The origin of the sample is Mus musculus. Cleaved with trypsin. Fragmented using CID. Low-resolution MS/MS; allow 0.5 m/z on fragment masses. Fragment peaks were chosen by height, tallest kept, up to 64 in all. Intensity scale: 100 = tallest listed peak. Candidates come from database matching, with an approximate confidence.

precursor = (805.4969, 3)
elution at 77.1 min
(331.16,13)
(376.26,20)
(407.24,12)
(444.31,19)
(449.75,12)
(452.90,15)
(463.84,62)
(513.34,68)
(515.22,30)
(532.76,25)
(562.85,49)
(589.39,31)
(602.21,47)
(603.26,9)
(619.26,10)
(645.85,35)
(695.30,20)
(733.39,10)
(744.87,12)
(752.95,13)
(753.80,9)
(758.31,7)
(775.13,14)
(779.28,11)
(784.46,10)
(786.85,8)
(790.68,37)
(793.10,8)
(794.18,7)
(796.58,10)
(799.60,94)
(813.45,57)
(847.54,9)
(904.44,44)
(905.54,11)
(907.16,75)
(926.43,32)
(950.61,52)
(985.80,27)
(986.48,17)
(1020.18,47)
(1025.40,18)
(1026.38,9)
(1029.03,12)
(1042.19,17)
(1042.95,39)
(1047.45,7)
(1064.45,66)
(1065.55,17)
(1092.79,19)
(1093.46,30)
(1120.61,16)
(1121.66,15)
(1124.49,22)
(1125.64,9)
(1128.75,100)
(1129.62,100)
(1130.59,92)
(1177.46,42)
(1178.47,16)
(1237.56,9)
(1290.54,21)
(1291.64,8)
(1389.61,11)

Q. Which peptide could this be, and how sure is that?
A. (tmt)-TLASPNIVVILC(cam)GNK(tmt)K(tmt)
Conf.: 99%

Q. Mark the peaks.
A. 331.16 b1, 376.26 y1, 407.24 b6^2, 452.90 y4^2, 463.84 y8^3 or b7^2, 513.34 b8^2, 515.22 b3, 532.76 y5^2, 562.85 b9^2, 589.39 y6^2, 602.21 b4, 603.26 b4 iso1, 619.26 b10^2, 645.85 y7^2, 695.30 y8^2 or y15^3, 733.39 y2, 744.87 y9^2, 784.46 b13^2, 793.10 y10-NH3^2, 799.60 prec-H2O^3, 813.45 b6, 847.54 y3, 904.44 y4, 905.54 y4 iso1, 907.16 y12^2, 926.43 b7, 950.61 y13^2, 986.48 y14^2, 1020.18 b15^2, 1025.40 b8, 1026.38 b8 iso1, 1042.95 y15^2, 1047.45 y5-NH3, 1064.45 y5, 1065.55 y5 iso1, 1124.49 b9, 1125.64 b9 iso1, 1177.46 y6, 1178.47 y6 iso1, 1237.56 b10, 1290.54 y7, 1291.64 y7 iso1, 1389.61 y8

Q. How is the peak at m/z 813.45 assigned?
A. For m/z 813.45, the assignment is b6: the first 6 residues (TLASPN), charge 1+.

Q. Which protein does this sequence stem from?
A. Ras-related protein Rab-4B (Rab4b, Q91ZR1), residues 108 to 123.